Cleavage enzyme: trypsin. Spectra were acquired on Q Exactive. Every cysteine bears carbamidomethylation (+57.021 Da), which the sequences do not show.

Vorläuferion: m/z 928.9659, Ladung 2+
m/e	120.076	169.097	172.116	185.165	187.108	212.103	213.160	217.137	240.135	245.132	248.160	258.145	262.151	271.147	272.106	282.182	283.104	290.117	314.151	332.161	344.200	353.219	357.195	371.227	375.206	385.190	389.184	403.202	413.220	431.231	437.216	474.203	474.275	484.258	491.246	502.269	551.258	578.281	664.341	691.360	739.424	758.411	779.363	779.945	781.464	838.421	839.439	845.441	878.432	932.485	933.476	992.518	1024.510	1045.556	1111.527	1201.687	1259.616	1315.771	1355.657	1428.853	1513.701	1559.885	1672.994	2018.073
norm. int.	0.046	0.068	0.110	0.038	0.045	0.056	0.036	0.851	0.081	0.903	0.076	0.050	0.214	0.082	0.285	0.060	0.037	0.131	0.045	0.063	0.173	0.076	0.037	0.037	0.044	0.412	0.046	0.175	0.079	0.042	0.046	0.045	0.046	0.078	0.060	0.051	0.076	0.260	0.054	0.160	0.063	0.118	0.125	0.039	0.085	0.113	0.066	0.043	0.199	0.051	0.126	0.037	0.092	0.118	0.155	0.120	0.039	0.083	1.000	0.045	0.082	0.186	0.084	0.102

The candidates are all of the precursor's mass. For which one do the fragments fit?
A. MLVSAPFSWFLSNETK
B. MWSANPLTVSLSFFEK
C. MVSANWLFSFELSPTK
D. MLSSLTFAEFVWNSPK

It's A: MLVSAPFSWFLSNETK. The b and y ion matches total 12 for A, 1 for B, 2 for C and 2 for D.

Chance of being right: 99%
Assigned peaks:
internal AP	169.097
internal LV-CO	185.165
internal VS	187.108
internal LV	213.160
a2+	217.137
internal VSA-H2O	240.135
b2+	245.132
y2+	248.160
internal VSA	258.145
internal PFS-H2O	314.151
internal PFS	332.161
b3+	344.200
internal LVSA	371.227
b4-H2O+	413.220
b4+	431.231
a5+	474.275
b5-H2O+	484.258
y4+	491.246
b5+	502.269
y5+	578.281
y6+	691.360
y7+	838.421
y8+	1024.510
y9+	1111.527
y11+	1355.657